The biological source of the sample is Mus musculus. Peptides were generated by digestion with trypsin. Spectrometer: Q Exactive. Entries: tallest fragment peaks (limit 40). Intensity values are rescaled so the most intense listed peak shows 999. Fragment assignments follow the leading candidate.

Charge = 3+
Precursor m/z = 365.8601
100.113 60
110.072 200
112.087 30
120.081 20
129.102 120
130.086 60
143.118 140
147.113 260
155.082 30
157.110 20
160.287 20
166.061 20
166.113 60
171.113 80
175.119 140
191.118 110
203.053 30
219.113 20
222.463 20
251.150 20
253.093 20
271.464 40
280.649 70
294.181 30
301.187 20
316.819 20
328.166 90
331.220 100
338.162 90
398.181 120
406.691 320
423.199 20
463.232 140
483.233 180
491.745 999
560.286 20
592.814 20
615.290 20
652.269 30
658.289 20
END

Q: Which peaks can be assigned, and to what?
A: 175.119 = y1; 331.220 = y2; 166.113 = y2^2; 560.286 = y4; 280.649 = y4^2; 338.162 = y5^2; 406.691 = y6^2; 271.464 = y6^3; 463.232 = y7^2; 491.745 = y8^2; 328.166 = y8^3; 171.113 = b2; 157.110 = y1-18; 658.289 = y5-17; 398.181 = y6-17^2; 483.233 = y8-17^2; 143.118 = a2; 251.150 = int LH; 253.093 = int HD; 423.199 = int GLHD; 110.072 = immonium H; 112.087 = immonium R-17

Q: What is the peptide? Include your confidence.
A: LGLHDNDRR, 0.99